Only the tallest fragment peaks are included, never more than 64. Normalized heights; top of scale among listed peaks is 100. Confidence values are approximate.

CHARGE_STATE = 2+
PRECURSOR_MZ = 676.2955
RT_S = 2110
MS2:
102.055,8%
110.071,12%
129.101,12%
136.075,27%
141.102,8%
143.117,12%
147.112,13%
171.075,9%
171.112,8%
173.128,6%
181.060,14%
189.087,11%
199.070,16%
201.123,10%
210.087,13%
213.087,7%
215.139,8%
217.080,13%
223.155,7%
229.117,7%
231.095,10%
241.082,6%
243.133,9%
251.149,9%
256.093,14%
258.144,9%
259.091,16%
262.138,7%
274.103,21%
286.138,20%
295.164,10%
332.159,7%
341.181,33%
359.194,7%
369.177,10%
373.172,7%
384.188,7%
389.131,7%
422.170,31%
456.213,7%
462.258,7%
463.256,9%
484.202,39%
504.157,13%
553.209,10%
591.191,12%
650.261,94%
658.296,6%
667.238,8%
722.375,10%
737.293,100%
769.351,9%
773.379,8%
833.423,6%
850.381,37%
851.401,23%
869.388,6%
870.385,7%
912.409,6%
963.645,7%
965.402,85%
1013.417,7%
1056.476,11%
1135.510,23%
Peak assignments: y6 = 737.293 | y5 = 650.261 | y8 = 965.402 | b5-H2O = 484.202 | y7 = 850.381 | y3 = 422.170 | y10 = 1135.510 | b3 = 274.103 | internal GLD = 286.138 | b2-H2O = 199.070 | b3-H2O = 256.093 | internal PMC[+57.0215]D = 504.157 | y1 = 147.112 | b2 = 217.080 | internal GL-CO = 143.117 | y1-H2O = 129.101 | a2 = 189.087 | internal IS = 201.123 | y4 = 553.209 | b4-H2O = 369.177 | internal SGL = 258.144 | a1 = 102.055 | internal GL = 171.112 | internal LD = 229.117 | internal SGLD = 373.172 | y2 = 262.138 | internal PMC[+57.0215] = 389.131 | internal IS-CO = 173.128 | b9-H2O = 912.409
Ranked matches:
- ESGLDISPMC[+57.0215]DK (confidence 99%)
Calculated monoisotopic mass: 1350.5796 Da | Precursor error: -2.3 ppm | Precursor neutral mass: 1350.576 Da

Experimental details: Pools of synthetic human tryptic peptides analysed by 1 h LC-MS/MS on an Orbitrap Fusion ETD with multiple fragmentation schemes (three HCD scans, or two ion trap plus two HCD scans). MS/MS fragmentation: HCD. Origin: chemical peptide synthesis.